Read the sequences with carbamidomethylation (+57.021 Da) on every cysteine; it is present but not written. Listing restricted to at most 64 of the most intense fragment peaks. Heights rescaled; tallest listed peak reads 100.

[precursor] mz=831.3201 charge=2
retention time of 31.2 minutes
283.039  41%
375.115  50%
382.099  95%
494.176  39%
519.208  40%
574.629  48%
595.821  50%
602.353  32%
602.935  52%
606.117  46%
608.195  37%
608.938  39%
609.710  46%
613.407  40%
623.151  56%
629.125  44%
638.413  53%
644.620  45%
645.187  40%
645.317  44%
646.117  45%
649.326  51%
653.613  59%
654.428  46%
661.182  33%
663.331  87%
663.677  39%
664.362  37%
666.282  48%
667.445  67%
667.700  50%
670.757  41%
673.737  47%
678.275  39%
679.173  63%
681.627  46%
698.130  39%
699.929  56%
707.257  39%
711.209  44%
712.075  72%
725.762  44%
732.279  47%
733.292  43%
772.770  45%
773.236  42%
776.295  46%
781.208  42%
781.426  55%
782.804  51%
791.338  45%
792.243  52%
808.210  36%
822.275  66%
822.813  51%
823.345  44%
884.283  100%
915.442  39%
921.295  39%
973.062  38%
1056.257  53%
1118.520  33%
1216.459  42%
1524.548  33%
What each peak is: y7 (663.331); y12 (1524.548); b3 +HY[Phospho]L (494.176); b5 +FY[Phospho] (884.283); y7-H2O (645.317); precursor-NH3++ (822.813)
Possible identities: {"HY[Phospho]LFY[Phospho]DGESVSGK": "90%"}
PTMs: phosphorylation on Y2 and phosphorylation on Y5 | Elemental formula: C69H98N16O28P2 | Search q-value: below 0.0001 | Source protein: Vacuolar protein sorting-associated protein 26A (VPS26A, O75436) | Position in protein: 39-51 | Species: Homo sapiens

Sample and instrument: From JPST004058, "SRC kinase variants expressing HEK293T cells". The sample originates from Homo sapiens. Conditions of this sample: strain: HEK293T; material: cell lysate; extract: TiO2 phosphopeptide enrichment. The protein sample was treated with trypsin for digestion.